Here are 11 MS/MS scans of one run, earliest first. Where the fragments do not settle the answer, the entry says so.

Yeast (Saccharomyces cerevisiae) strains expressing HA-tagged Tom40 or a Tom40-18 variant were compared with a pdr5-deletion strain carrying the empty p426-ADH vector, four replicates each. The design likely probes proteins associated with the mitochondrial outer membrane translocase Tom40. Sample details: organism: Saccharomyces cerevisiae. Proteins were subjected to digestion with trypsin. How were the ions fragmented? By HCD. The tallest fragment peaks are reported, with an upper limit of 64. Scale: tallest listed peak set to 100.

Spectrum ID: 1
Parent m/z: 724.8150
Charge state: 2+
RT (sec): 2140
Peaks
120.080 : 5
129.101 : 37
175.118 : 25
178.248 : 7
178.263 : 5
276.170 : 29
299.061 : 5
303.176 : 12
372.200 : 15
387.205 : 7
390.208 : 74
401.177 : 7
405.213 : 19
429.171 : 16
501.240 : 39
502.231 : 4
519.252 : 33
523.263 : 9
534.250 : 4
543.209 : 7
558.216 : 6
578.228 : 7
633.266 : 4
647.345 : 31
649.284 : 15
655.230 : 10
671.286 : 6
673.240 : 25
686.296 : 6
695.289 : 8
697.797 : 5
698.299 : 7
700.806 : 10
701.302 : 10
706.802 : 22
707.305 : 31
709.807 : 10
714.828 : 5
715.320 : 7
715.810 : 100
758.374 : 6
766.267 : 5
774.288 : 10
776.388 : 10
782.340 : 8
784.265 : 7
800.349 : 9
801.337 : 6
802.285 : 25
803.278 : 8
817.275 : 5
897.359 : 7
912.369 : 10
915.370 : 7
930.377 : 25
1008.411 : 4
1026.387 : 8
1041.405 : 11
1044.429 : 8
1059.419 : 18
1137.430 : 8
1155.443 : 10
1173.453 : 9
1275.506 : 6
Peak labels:
175.118 y(1)+ +R
303.176 y(2)+ +Q
390.208 y(3)+ +S
519.252 y(4)+ +E
647.345 y(5)+ +K
776.388 y(6)+ +E
915.370 y(7)+ +D(+23.96)
1173.453 y(9)+ +EE
276.170 b(2)+ +FK
405.213 b(3)+ +E
534.250 b(4)+ +E
673.240 b(5)+ +D(+23.96)
802.285 b(6)+ +E
930.377 b(7)+ +K
1059.419 b(8)+ +E
372.200 y(3)-H2O+
501.240 y(4)-H2O+
758.374 y(6)-H2O+
897.359 y(7)-H2O+
1155.443 y(9)-H2O+
578.228 y(9)-H2O++
387.205 b(3)-H2O+
655.230 b(5)-H2O+
784.265 b(6)-H2O+
912.369 b(7)-H2O+
1041.405 b(8)-H2O+
774.288 a(6)+
715.810 parent-H2O++
120.080 imm F
Interpretation: FKEEDEKESQR and an aluminium ion in place of three protons (+23.958 Da), position not fixed by the fragments [probable]
Precursor neutral mass: 1447.615 Da

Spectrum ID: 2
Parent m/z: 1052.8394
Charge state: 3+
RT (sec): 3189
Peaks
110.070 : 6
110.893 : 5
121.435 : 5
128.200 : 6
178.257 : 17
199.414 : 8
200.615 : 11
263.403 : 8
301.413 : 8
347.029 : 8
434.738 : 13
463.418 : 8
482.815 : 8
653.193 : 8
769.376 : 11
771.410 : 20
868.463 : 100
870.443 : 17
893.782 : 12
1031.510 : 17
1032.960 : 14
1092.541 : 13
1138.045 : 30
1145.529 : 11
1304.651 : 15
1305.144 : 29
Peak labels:
771.410 y(8)+
868.463 y(9)+ +P
434.738 y(9)++
1092.541 y(11)+ +SH
769.376 y(15)++
1138.045 y(21)++
1304.651 y(24)++ +PVH
1031.510 parent-CH4SO+++
110.070 imm H
1305.144 y(24)++ isotope
Interpretation: ASTM(+15.99)AAPVHPQQQQQPNAYSHPPAAGAQTR [possible]
Precursor neutral mass: 3155.496 Da

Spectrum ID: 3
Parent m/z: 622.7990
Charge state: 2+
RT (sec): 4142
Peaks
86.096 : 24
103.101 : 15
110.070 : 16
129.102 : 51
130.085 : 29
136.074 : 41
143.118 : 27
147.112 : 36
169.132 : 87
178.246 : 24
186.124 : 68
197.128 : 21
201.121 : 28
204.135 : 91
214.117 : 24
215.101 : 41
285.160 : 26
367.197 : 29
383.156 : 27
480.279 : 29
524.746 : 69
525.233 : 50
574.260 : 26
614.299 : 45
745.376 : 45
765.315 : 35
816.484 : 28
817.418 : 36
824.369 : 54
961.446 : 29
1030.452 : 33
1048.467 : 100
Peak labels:
147.112 y(1)+ +K
204.135 y(2)+ +G
367.197 y(3)+ +Y
480.279 y(4)+ +L
824.369 y(7)+ +NDD
961.446 y(8)+ +H
1048.467 y(9)+ +S
524.746 y(9)++
197.128 b(2)+ +PV
765.315 b(7)+
383.156 b(7)++
129.102 y(1)-H2O+
130.085 y(1)-NH3+
186.124 y(2)-H2O+
1030.452 y(9)-H2O+
169.132 a(2)+
86.096 imm L/I
110.070 imm H
136.074 imm Y
Interpretation: PVSHNDDLYGK [confident]
PTMs: none | Precursor neutral mass: 1243.583 Da | Termini: one end was not made by the enzyme

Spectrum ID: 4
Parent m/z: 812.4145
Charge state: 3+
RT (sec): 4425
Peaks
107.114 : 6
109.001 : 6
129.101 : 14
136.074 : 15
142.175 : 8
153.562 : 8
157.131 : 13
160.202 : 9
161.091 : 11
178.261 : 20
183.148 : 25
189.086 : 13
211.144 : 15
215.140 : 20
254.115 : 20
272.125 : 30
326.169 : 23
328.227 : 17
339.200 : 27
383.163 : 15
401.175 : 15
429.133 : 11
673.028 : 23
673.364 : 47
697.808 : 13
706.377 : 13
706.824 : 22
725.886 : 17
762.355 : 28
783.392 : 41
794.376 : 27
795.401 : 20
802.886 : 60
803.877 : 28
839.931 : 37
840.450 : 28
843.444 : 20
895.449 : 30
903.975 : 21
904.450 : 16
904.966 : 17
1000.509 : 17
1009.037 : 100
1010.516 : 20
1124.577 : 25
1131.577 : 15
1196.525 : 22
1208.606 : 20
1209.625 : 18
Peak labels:
706.377 y(6)+
843.444 y(7)+ +H
1208.606 y(10)+ +HDL
725.886 y(12)++ +NK
783.392 y(13)++ +N(+0.98)
839.931 y(14)++ +L
903.975 y(15)++ +Q
1009.037 y(17)++ +PI
189.086 b(2)+ +ST
895.449 y(15)-NH3++
1000.509 y(17)-NH3++
272.125 b(3)-H2O+
1209.625 b(11)-H2O+
161.091 a(2)+
339.200 int(PIQ)
136.074 imm Y
Interpretation: STTEPIQLN(+0.98)NKHDLHLRPGTY [likely] / STTEPIQLNN(+0.98)KHDLHLRPGTY [unlikely]
Localization is not certain.
Precursor neutral mass: 2434.222 Da

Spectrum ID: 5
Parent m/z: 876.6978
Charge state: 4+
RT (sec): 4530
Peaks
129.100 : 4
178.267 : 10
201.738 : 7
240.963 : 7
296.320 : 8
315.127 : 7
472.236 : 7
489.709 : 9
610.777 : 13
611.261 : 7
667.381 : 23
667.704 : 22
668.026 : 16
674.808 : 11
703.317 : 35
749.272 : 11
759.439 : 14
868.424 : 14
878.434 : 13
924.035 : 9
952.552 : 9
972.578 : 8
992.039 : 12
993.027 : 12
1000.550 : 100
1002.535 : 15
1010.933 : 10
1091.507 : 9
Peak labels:
972.578 y(8)+
759.439 y(13)++
1000.550 y(18)++
667.381 y(18)+++
489.709 b(8)++
1091.507 b(9)+ +L
610.777 b(10)++ +E
674.808 b(11)++ +Q
703.317 b(12)++ +G
992.039 y(18)-NH3++
Interpretation: SVEMHHEQLEQGVPGDNVGFNVKNVSVK(+28.03)EIR [unlikely] / SVEMHHEQLEQGVPGDNVGFNVK(+28.03)NVSVKEIR [unlikely]
Localization is not certain.
Precursor neutral mass: 3502.762 Da

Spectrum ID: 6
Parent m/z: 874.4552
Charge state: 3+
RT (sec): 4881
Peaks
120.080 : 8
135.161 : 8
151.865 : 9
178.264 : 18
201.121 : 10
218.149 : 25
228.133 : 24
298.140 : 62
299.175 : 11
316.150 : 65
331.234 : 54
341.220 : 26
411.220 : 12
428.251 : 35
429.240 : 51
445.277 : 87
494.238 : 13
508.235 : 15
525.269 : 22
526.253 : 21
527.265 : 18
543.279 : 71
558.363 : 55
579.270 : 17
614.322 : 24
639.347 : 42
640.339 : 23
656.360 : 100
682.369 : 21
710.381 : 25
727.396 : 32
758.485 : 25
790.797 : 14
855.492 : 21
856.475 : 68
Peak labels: none made
Interpretation: unidentified
Precursor neutral mass: 2620.344 Da

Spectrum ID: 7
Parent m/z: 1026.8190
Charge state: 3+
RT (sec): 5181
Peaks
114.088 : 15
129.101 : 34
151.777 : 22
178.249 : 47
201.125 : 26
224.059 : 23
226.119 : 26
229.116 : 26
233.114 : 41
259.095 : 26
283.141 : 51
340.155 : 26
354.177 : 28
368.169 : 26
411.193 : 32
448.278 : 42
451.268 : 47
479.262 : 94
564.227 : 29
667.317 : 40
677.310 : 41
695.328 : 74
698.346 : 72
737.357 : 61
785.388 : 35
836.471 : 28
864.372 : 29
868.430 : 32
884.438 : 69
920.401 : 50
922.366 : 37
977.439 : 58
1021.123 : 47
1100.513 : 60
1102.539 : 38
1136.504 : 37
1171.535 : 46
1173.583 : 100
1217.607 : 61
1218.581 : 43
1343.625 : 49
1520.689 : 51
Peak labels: none made
Interpretation: not identified
Precursor neutral mass: 3077.435 Da

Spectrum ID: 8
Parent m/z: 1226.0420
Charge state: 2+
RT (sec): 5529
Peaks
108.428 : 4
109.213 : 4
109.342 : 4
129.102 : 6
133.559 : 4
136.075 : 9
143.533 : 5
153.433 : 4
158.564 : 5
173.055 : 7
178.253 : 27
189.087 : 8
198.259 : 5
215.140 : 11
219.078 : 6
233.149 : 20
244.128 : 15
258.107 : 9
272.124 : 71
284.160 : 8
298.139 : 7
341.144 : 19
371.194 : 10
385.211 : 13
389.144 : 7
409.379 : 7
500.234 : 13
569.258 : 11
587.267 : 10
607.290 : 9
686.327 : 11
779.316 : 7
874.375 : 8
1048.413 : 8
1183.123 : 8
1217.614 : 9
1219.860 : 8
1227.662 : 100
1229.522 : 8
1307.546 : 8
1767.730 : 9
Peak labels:
233.149 y(2)+ +TL
173.055 b(2)+ +DG
272.124 b(3)+ +V
385.211 b(4)+ +L
500.234 b(5)+ +D
587.267 b(6)+ +S
686.327 b(7)+ +V
215.140 y(2)-H2O+
874.375 y(16)-H2O++
569.258 b(6)-H2O+
244.128 a(3)+
136.075 imm Y
Interpretation: DGVLDSVTDQDSKDSTYSMSSTL [probable]
PTMs: none | Precursor neutral mass: 2450.069 Da | Termini: one end was not made by the enzyme

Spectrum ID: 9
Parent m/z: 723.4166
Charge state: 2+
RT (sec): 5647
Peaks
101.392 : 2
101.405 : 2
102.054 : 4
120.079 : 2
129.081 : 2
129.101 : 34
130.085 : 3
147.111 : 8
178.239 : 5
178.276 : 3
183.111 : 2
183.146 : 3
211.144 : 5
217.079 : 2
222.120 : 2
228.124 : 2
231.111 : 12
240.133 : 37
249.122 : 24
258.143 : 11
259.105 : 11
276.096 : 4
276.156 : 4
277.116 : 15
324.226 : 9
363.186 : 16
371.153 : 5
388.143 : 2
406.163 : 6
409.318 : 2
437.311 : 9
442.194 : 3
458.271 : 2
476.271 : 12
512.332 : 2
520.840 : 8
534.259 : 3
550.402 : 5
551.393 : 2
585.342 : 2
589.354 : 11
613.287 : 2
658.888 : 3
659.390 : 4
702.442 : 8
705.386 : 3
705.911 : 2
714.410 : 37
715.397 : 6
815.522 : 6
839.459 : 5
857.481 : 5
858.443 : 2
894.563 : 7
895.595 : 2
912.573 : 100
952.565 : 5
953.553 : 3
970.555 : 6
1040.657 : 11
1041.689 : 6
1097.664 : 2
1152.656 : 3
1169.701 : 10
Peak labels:
147.111 y(1)+ +K
276.156 y(2)+ +E
363.186 y(3)+ +S
476.271 y(4)+ +L
589.354 y(5)+ +L
702.442 y(6)+ +L
815.522 y(7)+ +L
912.573 y(8)+ +P
1040.657 y(9)+ +K
520.840 y(9)++
1169.701 y(10)+ +E
658.888 y(11)++ +F
277.116 b(2)+ +EF
406.163 b(3)+ +E
534.259 b(4)+ +K
857.481 b(7)+ +PLL
970.555 b(8)+ +L
129.101 y(1)-H2O+
130.085 y(1)-NH3+
258.143 y(2)-H2O+
894.563 y(8)-H2O+
512.332 y(9)-NH3++
259.105 b(2)-H2O+
388.143 b(3)-H2O+
613.287 b(5)-H2O+
839.459 b(7)-H2O+
952.565 b(8)-H2O+
953.553 b(8)-NH3+
1152.656 b(10)-H2O+
102.054 a(1)+
249.122 a(2)+
714.410 parent-H2O++
211.144 int(PL)
324.226 int(PLL)
437.311 int(PLLL)
120.079 imm F
659.390 y(11)++ isotope
Interpretation: EFEKPLLLLSEK [confident]
PTMs: none | Precursor neutral mass: 1444.819 Da | Termini: one end was not made by the enzyme

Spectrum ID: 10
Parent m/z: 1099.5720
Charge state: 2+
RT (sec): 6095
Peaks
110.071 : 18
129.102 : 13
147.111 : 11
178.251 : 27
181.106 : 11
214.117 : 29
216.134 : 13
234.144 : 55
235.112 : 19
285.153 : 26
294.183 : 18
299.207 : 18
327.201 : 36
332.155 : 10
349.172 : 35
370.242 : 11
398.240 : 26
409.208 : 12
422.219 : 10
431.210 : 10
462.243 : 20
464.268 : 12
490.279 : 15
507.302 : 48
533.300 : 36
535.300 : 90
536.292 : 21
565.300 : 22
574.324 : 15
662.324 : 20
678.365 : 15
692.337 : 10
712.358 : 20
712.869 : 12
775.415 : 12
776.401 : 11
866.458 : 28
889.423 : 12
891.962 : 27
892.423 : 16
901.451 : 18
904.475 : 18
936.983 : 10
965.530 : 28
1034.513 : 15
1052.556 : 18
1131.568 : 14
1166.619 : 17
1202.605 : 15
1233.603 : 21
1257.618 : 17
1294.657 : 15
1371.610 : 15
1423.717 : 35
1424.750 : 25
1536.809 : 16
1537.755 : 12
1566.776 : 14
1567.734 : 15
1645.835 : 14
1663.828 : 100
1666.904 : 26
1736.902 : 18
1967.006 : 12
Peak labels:
147.111 y(1)+ +K
234.144 y(2)+ +S
349.172 y(3)+ +D
533.300 y(5)+ +AI
662.324 y(6)+ +E
775.415 y(7)+ +I
904.475 y(8)+ +E
1233.603 y(11)+ +SIE
1566.776 y(14)+ +SFV
1663.828 y(15)+ +P
214.117 b(3)+ +AAA
327.201 b(4)+ +I
398.240 b(5)+ +A
535.300 b(6)+ +H
866.458 b(9)+ +PSF
965.530 b(10)+ +V
1052.556 b(11)+ +S
1294.657 b(13)+ +IE
1423.717 b(14)+ +E
712.358 b(14)++
1536.809 b(15)+ +I
1736.902 b(17)+ +EA
129.102 y(1)-H2O+
216.134 y(2)-H2O+
1645.835 y(15)-H2O+
891.962 y(16)-H2O++
892.423 y(16)-NH3++
1967.006 y(18)-H2O+
574.324 b(12)-H2O++
299.207 a(4)+
370.242 a(5)+
507.302 a(6)+
110.071 imm H
Interpretation: AAAIAHPSFVSIEEIEAIDSK [confident]
PTMs: none | Precursor neutral mass: 2197.129 Da | Termini: one end was not made by the enzyme

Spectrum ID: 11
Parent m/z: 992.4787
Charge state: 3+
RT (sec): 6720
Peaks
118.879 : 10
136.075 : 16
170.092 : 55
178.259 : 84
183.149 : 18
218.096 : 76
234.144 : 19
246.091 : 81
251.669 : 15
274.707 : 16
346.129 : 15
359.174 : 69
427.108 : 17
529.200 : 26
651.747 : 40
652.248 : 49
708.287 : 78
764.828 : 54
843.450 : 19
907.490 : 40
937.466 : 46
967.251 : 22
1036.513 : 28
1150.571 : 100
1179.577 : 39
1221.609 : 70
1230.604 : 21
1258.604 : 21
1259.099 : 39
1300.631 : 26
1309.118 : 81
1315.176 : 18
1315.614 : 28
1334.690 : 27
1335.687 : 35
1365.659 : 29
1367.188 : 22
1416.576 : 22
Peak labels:
234.144 y(2)+ +SK
937.466 y(9)+
1036.513 y(10)+ +V
1150.571 y(12)+ +GG
1221.609 y(13)+ +A
1334.690 y(14)+ +I
1179.577 y(23)++
1258.604 y(25)++ +GT
1309.118 y(26)++ +T
1365.659 y(27)++ +I
246.091 b(2)+ +NM
359.174 b(3)+ +I
1300.631 y(26)-NH3++
218.096 a(2)+
1259.099 y(25)++ isotope
1335.687 y(14)+ isotope
Interpretation: NMITGTSQADC(+71.04)AILIIAGGVGEFEAGISK, carrying a potassium ion in place of a proton (+37.956 Da) at an undetermined site [possible]
Precursor neutral mass: 2974.414 Da